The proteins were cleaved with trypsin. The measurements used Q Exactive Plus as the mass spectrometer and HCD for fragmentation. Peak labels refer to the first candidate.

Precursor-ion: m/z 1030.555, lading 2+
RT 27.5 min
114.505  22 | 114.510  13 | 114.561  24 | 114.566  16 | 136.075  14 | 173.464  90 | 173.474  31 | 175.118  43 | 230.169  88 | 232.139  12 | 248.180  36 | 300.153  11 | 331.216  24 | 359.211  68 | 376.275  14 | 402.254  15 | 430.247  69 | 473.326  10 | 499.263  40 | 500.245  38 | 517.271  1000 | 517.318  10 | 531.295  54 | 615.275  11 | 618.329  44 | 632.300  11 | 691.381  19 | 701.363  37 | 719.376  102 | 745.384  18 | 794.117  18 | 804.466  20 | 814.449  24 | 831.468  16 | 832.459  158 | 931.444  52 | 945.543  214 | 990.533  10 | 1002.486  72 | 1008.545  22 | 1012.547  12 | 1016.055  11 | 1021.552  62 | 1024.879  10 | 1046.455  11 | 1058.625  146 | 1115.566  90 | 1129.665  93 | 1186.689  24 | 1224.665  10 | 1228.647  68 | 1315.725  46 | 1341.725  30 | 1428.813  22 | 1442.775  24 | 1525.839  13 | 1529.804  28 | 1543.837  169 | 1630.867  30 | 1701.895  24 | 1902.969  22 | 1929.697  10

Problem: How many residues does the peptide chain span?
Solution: 18 amino acid residues.

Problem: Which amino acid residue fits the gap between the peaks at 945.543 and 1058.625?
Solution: It works out to 113.082, which fits leucine or isoleucine (L/I) (residue mass 113.084).

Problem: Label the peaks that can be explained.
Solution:
175.118: y1+
230.169: intact tag
300.153: int. GEI
331.216: a1+
359.211: b1+
402.254: a2+
430.247: b2+
499.263: y5-H2O+
500.245: y5-NH3+
517.271: y5+
531.295: b3+
615.275: y6-NH3+
618.329: b4+
632.300: y6+
691.381: a5+
701.363: b5-H2O+
719.376: b5+
745.384: y7+
804.466: a6+
814.449: b6-H2O+
832.459: b6+
931.444: y9+
945.543: b7+
1002.486: y10+
1021.552: precursor-H2O++
1058.625: b8+
1115.566: y11+
1129.665: b9+
1186.689: b10+
1228.647: y12+
1315.725: b11+
1341.725: y13+
1428.813: b12+
1442.775: y14+
1525.839: b13-H2O+
1529.804: y15+
1543.837: b13+
1630.867: y16+
1701.895: y17+

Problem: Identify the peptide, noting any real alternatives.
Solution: [TMT6plex]-EATSTLLLAGEIDPSASR (firm)